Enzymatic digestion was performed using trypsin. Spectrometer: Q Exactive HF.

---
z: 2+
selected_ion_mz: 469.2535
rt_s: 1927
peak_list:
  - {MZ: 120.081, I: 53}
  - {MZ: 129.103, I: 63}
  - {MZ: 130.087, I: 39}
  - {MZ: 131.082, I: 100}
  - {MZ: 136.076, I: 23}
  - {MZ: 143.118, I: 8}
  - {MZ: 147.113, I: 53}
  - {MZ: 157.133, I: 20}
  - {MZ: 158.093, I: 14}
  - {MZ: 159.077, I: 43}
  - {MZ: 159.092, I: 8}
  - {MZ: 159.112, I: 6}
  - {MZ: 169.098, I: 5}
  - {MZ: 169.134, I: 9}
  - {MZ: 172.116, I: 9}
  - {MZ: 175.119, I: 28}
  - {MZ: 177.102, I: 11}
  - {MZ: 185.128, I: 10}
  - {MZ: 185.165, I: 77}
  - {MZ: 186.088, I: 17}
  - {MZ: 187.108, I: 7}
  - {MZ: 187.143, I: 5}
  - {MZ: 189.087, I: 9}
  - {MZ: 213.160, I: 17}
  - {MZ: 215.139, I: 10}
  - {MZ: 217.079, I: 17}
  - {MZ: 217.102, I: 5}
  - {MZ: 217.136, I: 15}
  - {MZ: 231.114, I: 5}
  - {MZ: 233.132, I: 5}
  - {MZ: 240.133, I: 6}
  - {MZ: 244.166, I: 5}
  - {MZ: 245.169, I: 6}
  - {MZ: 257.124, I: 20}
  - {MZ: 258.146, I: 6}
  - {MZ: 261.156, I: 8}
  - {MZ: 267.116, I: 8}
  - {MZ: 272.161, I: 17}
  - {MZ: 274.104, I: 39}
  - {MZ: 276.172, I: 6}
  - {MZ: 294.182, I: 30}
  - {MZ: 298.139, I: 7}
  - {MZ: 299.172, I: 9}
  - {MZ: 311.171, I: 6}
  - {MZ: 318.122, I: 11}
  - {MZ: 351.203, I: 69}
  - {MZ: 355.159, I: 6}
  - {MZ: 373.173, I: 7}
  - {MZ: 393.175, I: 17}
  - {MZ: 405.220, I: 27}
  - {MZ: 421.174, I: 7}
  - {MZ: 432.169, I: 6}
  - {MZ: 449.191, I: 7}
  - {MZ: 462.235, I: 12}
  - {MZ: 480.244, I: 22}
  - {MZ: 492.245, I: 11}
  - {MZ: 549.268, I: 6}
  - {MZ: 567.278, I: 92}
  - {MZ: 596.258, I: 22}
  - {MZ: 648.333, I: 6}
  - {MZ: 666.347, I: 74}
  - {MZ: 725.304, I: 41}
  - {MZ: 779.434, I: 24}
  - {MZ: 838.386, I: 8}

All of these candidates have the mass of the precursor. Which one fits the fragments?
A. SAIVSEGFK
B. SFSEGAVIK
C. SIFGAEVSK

SAIVSEGFK, listed as A.

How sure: 0.99
Fragment assignments: [(120.081, "immonium F"), (129.103, "y1-H2O"), (130.087, "y1-NH3"), (131.082, "a2"), (147.113, "y1"), (157.133, "internal AI-CO"), (159.077, "b2"), (159.112, "internal VS-CO"), (169.098, "internal VS-H2O"), (185.128, "internal AI"), (185.165, "internal IV-CO"), (187.108, "internal VS"), (213.160, "internal IV"), (244.166, "a3"), (272.161, "b3"), (274.104, "internal SEG"), (276.172, "y2-H2O"), (294.182, "y2"), (351.203, "y3"), (373.173, "internal VSEG"), (421.174, "internal SEGF"), (462.235, "y4-H2O"), (480.244, "y4"), (549.268, "y5-H2O"), (567.278, "y5"), (648.333, "y6-H2O"), (666.347, "y6"), (779.434, "y7")]